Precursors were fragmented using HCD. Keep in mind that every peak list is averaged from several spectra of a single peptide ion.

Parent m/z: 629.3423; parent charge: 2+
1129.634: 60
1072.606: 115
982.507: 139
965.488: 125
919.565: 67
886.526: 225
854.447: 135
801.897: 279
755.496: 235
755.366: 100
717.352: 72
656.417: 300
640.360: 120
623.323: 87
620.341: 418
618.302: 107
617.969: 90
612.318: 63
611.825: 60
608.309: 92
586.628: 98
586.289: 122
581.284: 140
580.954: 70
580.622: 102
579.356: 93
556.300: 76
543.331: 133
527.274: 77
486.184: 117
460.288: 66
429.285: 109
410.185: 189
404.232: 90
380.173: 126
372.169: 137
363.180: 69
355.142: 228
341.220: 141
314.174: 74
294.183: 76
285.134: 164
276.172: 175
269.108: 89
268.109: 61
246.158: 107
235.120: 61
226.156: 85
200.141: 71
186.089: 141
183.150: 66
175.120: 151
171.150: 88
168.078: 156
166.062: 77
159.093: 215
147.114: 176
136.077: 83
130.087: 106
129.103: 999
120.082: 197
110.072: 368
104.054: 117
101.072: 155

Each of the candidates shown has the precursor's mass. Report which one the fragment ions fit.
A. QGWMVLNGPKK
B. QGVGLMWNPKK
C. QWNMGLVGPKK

A: QGWMVLNGPKK.

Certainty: almost certain
Annotated peaks:
- a1, 101.072
- immonium M, 104.054
- y1-18, 129.103
- y1-17, 130.087
- y1, 147.114
- immonium W, 159.093
- b2-18, 168.078
- b2, 186.089
- b3-17, 355.142
- b3, 372.169
- y4, 429.285
- b4-17, 486.184
- y5, 543.331
- b10(2+), 556.300
- parent-18(2+), 620.341
- y6, 656.417
- y7, 755.496
- y8, 886.526
- b9-18, 965.488
- y9, 1072.606
- y10, 1129.634